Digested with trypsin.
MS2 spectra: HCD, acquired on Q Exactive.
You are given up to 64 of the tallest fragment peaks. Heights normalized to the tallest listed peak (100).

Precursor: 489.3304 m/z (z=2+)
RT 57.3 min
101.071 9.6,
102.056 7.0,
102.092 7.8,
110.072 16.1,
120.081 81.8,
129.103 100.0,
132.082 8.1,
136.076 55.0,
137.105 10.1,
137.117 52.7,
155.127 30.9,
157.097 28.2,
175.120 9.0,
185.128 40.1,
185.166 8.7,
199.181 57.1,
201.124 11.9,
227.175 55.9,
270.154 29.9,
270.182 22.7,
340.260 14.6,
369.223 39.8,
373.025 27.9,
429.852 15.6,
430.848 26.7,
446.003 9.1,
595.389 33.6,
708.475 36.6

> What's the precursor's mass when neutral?
976.646 Da; that is (m/z − 1.00728) times 2.

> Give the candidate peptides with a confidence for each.
GVILLIVDK(+8), 0.99

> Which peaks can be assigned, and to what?
y1 155.13
y2 270.15
y3 369.22
y5 595.39
y6 708.48
b2 157.10
b3 270.18
y1-H2O 137.12
a2 129.10
internal-ILL 340.26

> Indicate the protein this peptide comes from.
Eukaryotic translation initiation factor 4 gamma 2 (EIF4G2, P78344, Homo sapiens), residues 113 to 121.